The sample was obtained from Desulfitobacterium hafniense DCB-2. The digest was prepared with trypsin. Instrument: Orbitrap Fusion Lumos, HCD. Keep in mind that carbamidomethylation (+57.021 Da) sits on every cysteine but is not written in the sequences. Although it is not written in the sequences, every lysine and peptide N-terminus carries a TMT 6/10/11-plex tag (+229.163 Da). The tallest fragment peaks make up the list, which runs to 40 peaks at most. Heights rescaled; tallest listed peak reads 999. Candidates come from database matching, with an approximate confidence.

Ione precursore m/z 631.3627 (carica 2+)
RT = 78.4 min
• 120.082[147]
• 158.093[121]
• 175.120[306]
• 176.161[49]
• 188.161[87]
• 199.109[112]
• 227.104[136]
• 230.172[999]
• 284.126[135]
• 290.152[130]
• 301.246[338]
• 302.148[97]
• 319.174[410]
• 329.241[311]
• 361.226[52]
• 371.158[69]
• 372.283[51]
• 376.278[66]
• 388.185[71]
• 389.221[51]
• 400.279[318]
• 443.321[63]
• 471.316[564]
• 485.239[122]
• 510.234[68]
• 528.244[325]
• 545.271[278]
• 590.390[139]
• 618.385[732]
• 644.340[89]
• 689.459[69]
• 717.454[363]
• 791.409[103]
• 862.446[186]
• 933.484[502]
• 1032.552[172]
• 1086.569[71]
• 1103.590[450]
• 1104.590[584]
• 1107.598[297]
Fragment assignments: 175.120 y_1 +R, 319.174 y_3 +GS, 545.271 y_5 +PE, 644.340 y_6 +V, 791.409 y_7 +F, 862.446 y_8 +A, 933.484 y_9 +A, 329.241 b_1 +V, 400.279 b_2 +A, 471.316 b_3 +A, 618.385 b_4 +F, 717.454 b_5 +V, 158.093 y_1-NH3, 302.148 y_3-NH3, 528.244 y_5-NH3, 301.246 a_1, 372.283 a_2, 443.321 a_3, 590.390 a_4, 689.459 a_5, 199.109 internal PE-CO, 227.104 internal PE, 284.126 internal PEG, 290.152 internal AAF, 371.158 internal PEGS, 389.221 internal AAFV, 120.082 imm(F), 230.172 whole tag
Proposed peptide: VAAFVPEGSR, 99%
Elemental formula: C54[13C]4H93N14[15N]O16
Mass error: +6.3 ppm
Intensity explained: 77%
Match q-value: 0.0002
Protein match: SAM-dependent methyltransferase (Dhaf_4215, B8FTY0)
Location: 14-23
Observed mass: 1260.711 Da